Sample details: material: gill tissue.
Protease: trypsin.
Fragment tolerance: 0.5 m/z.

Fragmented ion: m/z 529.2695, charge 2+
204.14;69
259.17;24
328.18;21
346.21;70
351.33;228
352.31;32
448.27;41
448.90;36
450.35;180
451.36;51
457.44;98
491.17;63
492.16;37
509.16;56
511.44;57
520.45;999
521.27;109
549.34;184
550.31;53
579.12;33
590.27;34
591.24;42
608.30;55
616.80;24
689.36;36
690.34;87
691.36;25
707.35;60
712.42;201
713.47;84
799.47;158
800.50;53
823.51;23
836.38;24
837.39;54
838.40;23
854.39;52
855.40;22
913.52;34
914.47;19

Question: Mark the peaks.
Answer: 204.14 y2, 259.17 b3, 328.18 b4-H2O, 346.21 b4, 351.33 y3, 352.31 y3 isotope, 450.35 y4, 451.36 y4 isotope, 457.44 y8++, 491.17 b5-H2O, 509.16 b5, 520.45 precursor-H2O++, 549.34 y5, 550.31 y5 isotope, 590.27 b6-H2O, 591.24 b6-NH3, 608.30 b6, 689.36 b7-H2O, 690.34 b7-NH3, 691.36 b7-NH3 isotope, 707.35 b7, 712.42 y6, 713.47 y6 isotope, 799.47 y7, 800.50 y7 isotope, 836.38 b8-H2O, 837.39 b8-NH3, 838.40 b8-NH3 isotope, 854.39 b8, 855.40 b8 isotope, 913.52 y8, 914.47 y8 isotope

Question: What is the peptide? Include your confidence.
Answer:
1. SGNSYVVFGK	high

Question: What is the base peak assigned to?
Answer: m/z 520.45 is precursor-H2O++: the whole peptide after loss of water.